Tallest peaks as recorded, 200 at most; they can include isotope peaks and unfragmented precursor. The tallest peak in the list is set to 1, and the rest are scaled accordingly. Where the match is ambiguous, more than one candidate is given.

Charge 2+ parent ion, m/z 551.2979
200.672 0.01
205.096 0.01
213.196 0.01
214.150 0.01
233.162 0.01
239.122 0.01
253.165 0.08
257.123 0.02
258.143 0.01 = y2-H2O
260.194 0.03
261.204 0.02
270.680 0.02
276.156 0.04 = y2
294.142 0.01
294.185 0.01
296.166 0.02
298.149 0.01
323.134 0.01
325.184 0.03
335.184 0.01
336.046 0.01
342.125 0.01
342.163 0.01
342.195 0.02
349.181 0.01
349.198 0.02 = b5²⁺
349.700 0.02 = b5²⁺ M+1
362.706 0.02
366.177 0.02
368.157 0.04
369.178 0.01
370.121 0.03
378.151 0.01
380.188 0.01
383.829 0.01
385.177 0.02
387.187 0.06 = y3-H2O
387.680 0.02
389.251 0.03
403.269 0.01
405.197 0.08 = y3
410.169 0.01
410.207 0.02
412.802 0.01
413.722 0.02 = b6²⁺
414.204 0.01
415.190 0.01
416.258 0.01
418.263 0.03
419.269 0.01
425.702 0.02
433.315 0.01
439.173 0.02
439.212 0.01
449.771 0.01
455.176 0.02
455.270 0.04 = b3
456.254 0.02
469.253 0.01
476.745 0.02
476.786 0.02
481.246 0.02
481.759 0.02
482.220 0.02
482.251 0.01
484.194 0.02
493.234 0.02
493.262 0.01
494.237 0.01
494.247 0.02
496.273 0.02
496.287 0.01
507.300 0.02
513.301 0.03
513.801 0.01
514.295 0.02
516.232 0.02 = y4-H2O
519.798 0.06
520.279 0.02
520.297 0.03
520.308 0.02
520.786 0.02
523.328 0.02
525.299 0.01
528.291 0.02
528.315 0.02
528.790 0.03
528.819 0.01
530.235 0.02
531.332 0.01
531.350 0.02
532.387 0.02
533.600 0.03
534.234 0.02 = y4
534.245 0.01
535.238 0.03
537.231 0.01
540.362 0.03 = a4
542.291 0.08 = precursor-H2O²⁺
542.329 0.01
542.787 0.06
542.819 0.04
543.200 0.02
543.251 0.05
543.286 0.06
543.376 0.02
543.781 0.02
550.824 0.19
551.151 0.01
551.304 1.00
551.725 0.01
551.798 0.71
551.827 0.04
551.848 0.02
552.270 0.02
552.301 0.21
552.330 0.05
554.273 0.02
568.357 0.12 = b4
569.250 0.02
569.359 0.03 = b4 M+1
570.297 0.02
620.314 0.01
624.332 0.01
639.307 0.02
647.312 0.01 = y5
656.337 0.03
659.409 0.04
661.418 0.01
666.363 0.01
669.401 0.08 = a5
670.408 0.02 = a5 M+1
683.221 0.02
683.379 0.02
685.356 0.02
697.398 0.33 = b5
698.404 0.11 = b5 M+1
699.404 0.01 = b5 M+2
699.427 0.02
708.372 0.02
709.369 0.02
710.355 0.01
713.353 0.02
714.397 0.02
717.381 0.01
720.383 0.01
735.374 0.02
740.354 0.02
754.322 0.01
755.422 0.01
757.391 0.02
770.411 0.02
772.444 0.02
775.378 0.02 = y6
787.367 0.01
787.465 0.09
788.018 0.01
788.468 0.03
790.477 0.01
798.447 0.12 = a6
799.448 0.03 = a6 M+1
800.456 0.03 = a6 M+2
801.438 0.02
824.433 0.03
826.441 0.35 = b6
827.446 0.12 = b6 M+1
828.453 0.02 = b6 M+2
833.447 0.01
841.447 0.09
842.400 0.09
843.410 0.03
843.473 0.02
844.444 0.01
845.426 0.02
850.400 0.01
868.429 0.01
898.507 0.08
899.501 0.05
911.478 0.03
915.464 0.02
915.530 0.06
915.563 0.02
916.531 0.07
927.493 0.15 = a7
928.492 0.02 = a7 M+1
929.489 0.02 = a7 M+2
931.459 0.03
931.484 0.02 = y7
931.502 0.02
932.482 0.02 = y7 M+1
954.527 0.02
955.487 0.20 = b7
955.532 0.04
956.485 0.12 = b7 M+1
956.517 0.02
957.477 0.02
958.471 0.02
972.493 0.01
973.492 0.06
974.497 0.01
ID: [+57.0215]-IRQLEEEK
Conf.: fair

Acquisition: The material is from Homo sapiens. The digesting enzyme was trypsin.